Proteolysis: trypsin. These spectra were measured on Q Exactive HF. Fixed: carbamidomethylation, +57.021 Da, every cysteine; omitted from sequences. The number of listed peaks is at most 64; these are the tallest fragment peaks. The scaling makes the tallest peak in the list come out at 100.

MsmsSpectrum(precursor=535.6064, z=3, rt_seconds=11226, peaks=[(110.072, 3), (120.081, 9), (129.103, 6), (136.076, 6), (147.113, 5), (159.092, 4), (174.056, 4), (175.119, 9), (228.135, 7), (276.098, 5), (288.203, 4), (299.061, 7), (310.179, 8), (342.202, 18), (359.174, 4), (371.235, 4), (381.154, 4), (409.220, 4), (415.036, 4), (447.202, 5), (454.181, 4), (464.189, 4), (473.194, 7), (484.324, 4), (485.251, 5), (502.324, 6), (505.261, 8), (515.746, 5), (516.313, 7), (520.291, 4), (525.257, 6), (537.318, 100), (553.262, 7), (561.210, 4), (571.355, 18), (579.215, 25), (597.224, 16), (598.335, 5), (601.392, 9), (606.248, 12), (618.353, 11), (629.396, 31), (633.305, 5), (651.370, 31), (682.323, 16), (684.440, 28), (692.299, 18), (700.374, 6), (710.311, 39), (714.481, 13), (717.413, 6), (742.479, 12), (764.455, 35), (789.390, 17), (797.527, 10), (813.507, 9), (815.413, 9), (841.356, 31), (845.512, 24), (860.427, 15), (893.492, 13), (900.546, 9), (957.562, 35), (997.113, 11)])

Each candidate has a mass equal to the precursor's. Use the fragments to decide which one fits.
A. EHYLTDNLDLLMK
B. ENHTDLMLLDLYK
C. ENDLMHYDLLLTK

Answer: B
Matched b and y ions stand at 2 for A, 8 for B and 1 for C.

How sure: 0.99
Fragment annotation: b6 = 710.311, y6 = 764.455, b7 = 841.356, y5 = 651.370, b5-H2O = 579.215, b6-H2O = 692.299, internal LLD = 342.202, b5 = 597.224, y2 = 310.179, immonium Y = 136.076, b9-H2O^2+ = 525.257, y1-H2O = 129.103, y1 = 147.113, b4-H2O = 464.189, b3 = 381.154, immonium H = 110.072